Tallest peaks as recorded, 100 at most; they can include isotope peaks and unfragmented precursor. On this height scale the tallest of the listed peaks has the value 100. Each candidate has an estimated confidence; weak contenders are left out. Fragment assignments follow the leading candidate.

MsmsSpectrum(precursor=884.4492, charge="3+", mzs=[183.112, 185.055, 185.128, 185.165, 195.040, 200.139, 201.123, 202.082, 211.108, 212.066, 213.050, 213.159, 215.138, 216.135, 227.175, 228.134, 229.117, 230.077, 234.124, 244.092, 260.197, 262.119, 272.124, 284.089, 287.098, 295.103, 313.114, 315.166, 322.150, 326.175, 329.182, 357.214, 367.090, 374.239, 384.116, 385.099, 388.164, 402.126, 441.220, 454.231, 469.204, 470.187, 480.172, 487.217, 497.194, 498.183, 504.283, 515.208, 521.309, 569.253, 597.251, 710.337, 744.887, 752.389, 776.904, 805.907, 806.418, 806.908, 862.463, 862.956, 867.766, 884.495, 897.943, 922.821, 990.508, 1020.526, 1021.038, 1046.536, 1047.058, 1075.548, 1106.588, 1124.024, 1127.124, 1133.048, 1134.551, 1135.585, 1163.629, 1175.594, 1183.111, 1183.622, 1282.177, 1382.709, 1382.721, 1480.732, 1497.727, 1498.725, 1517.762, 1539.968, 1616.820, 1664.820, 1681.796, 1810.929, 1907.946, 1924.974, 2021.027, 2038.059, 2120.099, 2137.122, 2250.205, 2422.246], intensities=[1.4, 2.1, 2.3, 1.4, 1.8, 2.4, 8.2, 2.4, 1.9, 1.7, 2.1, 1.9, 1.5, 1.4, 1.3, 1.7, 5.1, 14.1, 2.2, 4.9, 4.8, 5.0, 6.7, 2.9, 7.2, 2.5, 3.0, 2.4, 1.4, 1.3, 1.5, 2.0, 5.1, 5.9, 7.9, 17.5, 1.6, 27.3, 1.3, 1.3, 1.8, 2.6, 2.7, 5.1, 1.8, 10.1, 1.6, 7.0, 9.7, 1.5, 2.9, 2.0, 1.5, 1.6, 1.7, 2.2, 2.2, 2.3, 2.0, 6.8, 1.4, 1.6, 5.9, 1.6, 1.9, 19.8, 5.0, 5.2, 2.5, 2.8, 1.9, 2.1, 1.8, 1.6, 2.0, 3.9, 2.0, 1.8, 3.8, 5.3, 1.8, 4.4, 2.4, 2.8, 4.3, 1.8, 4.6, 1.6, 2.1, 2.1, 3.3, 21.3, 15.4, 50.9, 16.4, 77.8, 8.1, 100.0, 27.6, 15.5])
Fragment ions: y2 at 260.197; y3 at 374.239; y4 at 521.309; y9 at 1106.588; y11 at 1382.709; y12 at 1497.727; y13^2+ at 805.907; y15 at 1810.929; y16 at 1924.974; y17 at 2038.059; y18 at 2137.122; y19 at 2250.205; y20^2+ at 1183.111; y21 at 2422.246; b2 at 230.077; b3 at 287.098; b4 at 402.126; b5 at 515.208; y3-NH3 at 357.214; y4-NH3 at 504.283; y16-NH3 at 1907.946; y17-NH3 at 2021.027; y18-NH3 at 2120.099; b2-H2O at 212.066; b2-NH3 at 213.050; b4-H2O at 384.116; b4-NH3 at 385.099; b5-H2O at 497.194; b5-NH3 at 498.183; b6-NH3 at 597.251; b7-NH3 at 710.337; a2 at 202.082; a5 at 487.217; internal SL-H2O at 183.112; internal IV-CO at 185.165; internal LN-CO at 200.139; internal SL at 201.123; internal IV at 213.159; internal LL at 227.175; internal LN at 228.134; internal DI at 229.117; internal FN-CO at 234.124; internal DQ at 244.092; internal FN at 262.119; internal LNS at 315.166; y20^2+ isotope at 1183.622; y12 isotope at 1498.725
Candidates:
- DNGDIVLNSLLDFERDQSVFNLK (confidence 98%)
Formula: C116H183N31O40; Mass error: +0.7 ppm; Explained intensity: 78%; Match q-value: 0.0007

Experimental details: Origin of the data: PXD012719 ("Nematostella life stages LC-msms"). The sample is from Nematostella vectensis. Peptides were generated by digestion with trypsin. Spectrometer: Q Exactive. Fragment peaks have been charge-reduced to 1+ wherever their charge could be determined.